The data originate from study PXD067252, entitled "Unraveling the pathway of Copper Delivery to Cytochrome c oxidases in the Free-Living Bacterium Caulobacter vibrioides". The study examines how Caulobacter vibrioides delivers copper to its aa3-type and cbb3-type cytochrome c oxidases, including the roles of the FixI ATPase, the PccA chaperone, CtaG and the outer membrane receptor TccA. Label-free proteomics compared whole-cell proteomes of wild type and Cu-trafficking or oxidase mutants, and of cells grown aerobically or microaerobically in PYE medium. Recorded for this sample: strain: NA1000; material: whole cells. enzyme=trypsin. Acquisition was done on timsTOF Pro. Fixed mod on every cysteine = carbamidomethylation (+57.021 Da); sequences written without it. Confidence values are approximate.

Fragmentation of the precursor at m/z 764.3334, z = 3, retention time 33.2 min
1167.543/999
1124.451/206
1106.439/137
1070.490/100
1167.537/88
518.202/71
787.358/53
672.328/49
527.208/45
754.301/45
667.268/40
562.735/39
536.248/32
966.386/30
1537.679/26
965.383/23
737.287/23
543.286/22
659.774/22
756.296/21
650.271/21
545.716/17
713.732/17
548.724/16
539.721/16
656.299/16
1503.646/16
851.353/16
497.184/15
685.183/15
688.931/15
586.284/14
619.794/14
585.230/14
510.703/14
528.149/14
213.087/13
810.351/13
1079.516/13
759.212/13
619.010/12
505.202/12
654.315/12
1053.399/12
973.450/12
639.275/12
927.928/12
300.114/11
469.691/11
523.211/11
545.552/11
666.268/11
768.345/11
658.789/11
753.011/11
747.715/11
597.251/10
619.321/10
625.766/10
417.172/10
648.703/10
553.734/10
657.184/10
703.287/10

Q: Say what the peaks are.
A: 213.09: int PD, 417.17: b8-H2O^2, 518.20: b10-H2O^2, 527.21: b10^2, 543.29: y5, 562.74: b11^2, 619.79: y11^2, 639.28: a6, 654.32: y6-H2O, 659.77: b13^2, 667.27: b6, 672.33: y6, 754.30: b7, 787.36: y7, 851.35: b8, 966.39: b9, 973.45: y8, 1053.40: b10, 1070.49: y9, 1106.44: b11-H2O, 1124.45: b11, 1167.54: y10, 1537.68: y14

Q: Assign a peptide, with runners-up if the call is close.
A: ADHDDLSPDSAPPWDEAPAER (high)

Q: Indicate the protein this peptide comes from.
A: DNA polymerase III subunit gamma/tau (dnaX, A0A0H3C6E2), residues 2 to 22.

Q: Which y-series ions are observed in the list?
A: y5, y6, y7, y8, y9, y10, y11 and y14.